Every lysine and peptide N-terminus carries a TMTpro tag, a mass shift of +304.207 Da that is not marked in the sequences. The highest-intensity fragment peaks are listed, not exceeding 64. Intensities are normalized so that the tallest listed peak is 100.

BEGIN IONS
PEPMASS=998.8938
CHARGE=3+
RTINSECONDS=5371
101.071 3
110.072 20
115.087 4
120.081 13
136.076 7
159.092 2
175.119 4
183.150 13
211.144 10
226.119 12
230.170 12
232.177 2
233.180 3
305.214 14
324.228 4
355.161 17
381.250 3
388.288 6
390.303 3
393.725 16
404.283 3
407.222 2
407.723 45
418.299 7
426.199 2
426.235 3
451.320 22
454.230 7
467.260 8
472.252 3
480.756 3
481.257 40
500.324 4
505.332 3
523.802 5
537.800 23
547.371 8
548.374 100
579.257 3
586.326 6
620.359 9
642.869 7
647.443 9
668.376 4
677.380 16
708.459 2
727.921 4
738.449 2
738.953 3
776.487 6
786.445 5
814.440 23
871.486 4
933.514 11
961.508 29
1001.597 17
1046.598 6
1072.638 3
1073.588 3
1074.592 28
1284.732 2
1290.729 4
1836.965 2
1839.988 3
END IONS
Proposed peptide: LSDGHFIPILGFGTYAPQEVPK - confident, 99%
Monoisotopic mass: 2993.6512 Da | Mass error: +2.8 ppm | Intensity explained: 83% | Cleavages seen: 16 of 21 | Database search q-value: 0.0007 | Taxon: Mus musculus | Observed mass: 2993.660 Da
Peaks accounted for: y(2)+ (548.374) | b(5)++ (407.723) | b(6)++ (481.257) | b(6)+ (961.508) | b(7)+ (1074.592) | b(5)+ (814.440) | b(7)++ (537.800) | y(1)+ (451.320) | Imm-H (110.072) | y(6)+ (1001.597) | int PQE (355.161) | b(4)+ (677.380) | cleaved tag (305.214) | Imm-F (120.081) | int IP-CO (183.150) | int PQ (226.119) | a(6)+ (933.514) | int IP (211.144) | y(3)+ (647.443) | b(3)+ (620.359) | b(1)+ (418.299) | b(9)++ (642.869) | int PQEV (454.230) | Imm-Y (136.076) | a(7)+ (1046.598) | b(8)++ (586.326) | y(4)+ (776.487) | a(5)+ (786.445) | b(11)++ (727.921) | b(14)-H2O++ (871.486) | y(3)++ (324.228) | b(6)-H2O++ (472.252) | a(1)+ (390.303) | int PILG (381.250) | b(2)+ (505.332) | Imm-Q (101.071) | y(7)+ (1072.638) | int APQE (426.199) | b(9)+ (1284.732)

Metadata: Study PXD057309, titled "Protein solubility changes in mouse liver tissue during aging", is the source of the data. Taxonomy: Mus musculus. Sample conditions: run type: fraction series; material: liver; fraction: 15. Digestion of the proteins employed trypsin. Instrument: Orbitrap Exploris 480, HCD.